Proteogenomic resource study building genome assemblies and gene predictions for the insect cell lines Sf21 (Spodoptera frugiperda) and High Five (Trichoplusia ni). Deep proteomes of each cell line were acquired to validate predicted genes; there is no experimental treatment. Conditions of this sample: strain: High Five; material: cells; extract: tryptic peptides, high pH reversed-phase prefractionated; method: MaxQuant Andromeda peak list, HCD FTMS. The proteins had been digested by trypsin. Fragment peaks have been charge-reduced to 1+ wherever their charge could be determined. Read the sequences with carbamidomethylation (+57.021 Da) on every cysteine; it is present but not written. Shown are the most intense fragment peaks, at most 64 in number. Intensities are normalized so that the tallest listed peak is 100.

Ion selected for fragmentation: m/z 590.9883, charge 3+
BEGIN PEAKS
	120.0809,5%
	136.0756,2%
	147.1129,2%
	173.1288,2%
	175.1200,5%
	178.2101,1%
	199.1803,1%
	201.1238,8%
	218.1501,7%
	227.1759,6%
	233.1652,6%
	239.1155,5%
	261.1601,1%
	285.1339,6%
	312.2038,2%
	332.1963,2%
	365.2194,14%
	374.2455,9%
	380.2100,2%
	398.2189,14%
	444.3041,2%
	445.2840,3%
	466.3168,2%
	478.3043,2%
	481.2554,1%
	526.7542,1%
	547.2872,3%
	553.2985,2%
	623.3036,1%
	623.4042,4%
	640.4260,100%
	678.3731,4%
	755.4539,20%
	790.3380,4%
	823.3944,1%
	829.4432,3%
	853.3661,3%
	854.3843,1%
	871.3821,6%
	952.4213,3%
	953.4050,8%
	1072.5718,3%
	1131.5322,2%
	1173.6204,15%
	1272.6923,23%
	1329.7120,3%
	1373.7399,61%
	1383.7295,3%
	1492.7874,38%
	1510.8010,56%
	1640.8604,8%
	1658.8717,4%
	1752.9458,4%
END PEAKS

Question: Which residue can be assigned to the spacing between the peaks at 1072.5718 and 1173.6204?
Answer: Measured gap 101.0486 versus residue mass 101.0477: a match to threonine (T).

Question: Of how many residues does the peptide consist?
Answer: Residues: 15.

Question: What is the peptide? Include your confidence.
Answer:
1) IFHTVTTTDDPVIRR | 0.99

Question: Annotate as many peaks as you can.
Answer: {"imm F": 120.08, "int TV-28": 173.13, "y1": 175.12, "int TV": 201.12, "a2": 233.17, "int HT": 239.12, "b2": 261.16, "int FH": 285.13, "y5-17^2": 312.20, "b3-18": 380.21, "b3": 398.22, "y3": 444.30, "int PVIR": 466.32, "b4-18": 481.26, "y5-17": 623.40, "y5": 640.43, "y12-18^2": 678.37, "y6": 755.45, "y14^2": 829.44, "y9": 1072.57, "b10": 1131.53, "y10": 1173.62, "y11": 1272.69, "y12": 1373.74, "y13-18": 1492.79, "y13": 1510.80}

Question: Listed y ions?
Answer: y1, y3, y5, y6, y9, y10, y11, y12, y13 and y14.

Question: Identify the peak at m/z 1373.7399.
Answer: m/z 1373.7399 is assigned as y12, that is, the last 12 residues (TVTTTDDPVIRR), charge 1+.